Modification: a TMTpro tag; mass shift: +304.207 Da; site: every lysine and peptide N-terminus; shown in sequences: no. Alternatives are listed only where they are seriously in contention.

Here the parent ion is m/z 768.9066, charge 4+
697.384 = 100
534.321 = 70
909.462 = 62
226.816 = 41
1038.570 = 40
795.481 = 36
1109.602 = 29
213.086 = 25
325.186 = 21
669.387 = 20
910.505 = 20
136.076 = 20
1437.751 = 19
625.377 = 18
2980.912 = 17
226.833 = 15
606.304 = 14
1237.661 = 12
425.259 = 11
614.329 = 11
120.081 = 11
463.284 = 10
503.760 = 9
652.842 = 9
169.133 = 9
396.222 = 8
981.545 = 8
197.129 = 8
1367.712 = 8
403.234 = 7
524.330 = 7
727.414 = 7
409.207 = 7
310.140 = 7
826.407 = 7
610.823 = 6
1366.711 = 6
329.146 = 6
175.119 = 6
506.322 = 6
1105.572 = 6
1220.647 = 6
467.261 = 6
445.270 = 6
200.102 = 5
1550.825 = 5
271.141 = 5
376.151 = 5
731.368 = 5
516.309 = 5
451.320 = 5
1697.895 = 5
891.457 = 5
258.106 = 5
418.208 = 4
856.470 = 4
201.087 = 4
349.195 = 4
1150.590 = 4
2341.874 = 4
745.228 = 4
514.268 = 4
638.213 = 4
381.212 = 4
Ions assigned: 175.119 -> y1 +R | 425.259 -> y3 +HL | 524.330 -> y4 +V | 625.377 -> y5 +T | 795.481 -> y7 +GI | 910.505 -> y8 +D | 981.545 -> y9 +A | 1038.570 -> y10 +G | 1109.602 -> y11 +A | 1237.661 -> y12 +Q | 1366.711 -> y13 +E | 1437.751 -> y14 +A | 1550.825 -> y15 +I | 1697.895 -> y16 +F | 463.284 -> b2 +GT | 534.321 -> b3 +A | 697.384 -> b4 +Y | 909.462 -> b6 +PD | 1105.572 -> b8 +PV | 1220.647 -> y12-NH3 | 610.823 -> y12-NH3^2 | 445.270 -> b2-H2O | 516.309 -> b3-H2O | 891.457 -> b6-H2O | 506.322 -> a3 | 669.387 -> a4 | 169.133 -> int. PV-CO | 197.129 -> int. PV | 200.102 -> int. QA | 201.087 -> int. AE | 213.086 -> int. PD | 258.106 -> int. EQ | 271.141 -> int. QAA | 310.140 -> int. PDP | 325.186 -> int. PVQ | 329.146 -> int. AEQ | 376.151 -> int. YPD | 396.222 -> int. PVQA | 403.234 -> int. AAFI | 409.207 -> int. PDPV | 418.208 -> int. QAAF | 467.261 -> int. PVQAA | 614.329 -> int. PVQAAF | 120.081 -> F immonium | 136.076 -> Y immonium | 1367.712 -> y13 13C
Best hit: GTAYPDPVQAAFIAEQAGADGITVHLR [99%]
Theoretical neutral mass: 3071.6001 Da; Error: -0.9 ppm; Cleavages seen: 19 of 26; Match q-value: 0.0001; Neutral mass: 3071.597 Da; Residues whose order the peaks leave open: G1-T2, P5-D6, P7-V8, Q9-A11, G21-I22, H25-L26

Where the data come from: Protein digestion was performed with trypsin. Acquired on Orbitrap Fusion Lumos.